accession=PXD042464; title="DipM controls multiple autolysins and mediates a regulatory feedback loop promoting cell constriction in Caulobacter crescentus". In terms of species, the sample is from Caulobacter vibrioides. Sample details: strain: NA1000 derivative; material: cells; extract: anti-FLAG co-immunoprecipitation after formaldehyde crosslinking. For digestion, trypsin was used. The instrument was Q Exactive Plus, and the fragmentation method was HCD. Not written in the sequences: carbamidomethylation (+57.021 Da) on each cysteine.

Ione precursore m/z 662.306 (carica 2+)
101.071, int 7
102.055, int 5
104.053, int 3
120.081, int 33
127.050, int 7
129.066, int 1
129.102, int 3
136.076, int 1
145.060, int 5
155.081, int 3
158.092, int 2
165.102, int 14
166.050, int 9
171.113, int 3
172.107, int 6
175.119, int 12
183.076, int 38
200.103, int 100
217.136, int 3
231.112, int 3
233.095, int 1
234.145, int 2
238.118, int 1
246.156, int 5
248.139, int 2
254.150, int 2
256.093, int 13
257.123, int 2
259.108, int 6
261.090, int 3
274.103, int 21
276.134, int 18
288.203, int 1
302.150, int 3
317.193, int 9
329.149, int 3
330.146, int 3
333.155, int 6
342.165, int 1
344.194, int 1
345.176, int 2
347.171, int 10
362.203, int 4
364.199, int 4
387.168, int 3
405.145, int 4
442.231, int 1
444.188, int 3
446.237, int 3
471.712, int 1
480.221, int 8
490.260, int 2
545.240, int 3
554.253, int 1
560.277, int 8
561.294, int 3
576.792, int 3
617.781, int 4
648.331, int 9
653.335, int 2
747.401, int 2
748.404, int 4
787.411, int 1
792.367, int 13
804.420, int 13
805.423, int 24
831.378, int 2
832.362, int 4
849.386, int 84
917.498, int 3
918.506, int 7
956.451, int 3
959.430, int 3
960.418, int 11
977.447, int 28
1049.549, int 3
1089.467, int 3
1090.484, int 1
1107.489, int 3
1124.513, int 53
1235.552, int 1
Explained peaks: {"imm Q": 101.071, "imm E": 102.055, "imm M": 104.053, "imm F": 120.081, "y1-NH3+": 158.092, "a2+": 172.107, "y1+": 175.119, "b2-NH3+": 183.076, "b2+": 200.103, "int(MT)": 233.095, "y2+": 246.156, "int(QF-CO)": 248.139, "int(QF)": 276.134, "y3+": 317.193, "b3-NH3+": 330.146, "int(FQG)": 333.155, "b3+": 347.171, "y4+": 446.237, "y9-H2O++": 480.221, "y10-NH3++": 554.253, "y5+": 560.277, "y11-H2O++": 617.781, "y7+": 792.367, "y8-H2O+": 831.378, "y8-NH3+": 832.362, "y8+": 849.386, "y9-H2O+": 959.430, "y9-NH3+": 960.418, "y9+": 977.447, "y10-NH3+": 1107.489, "y10+": 1124.513, "y11-NH3+": 1235.552}
Proposed sequence: AQFQGMTNEAAR, firm, 99%
PTMs: none
Molecular formula: C54H86N18O19S
Calculated mass: 1322.6037 Da
Backbone bonds with an ion: 9 of 11
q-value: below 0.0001
Neutral mass: 1322.597 Da
Residues the ladder does not order: A1-Q2, M6-T7
Probably mixed in: GSEMIGVSAQQSK [z=2] - b2+ 145.060, y2+ 234.145, b3+ 274.103, y3+ 362.203, b4+ 405.145, y4+ 490.260, y6+ 648.331, y7+ 747.401, y8+ 804.420, y9+ 917.498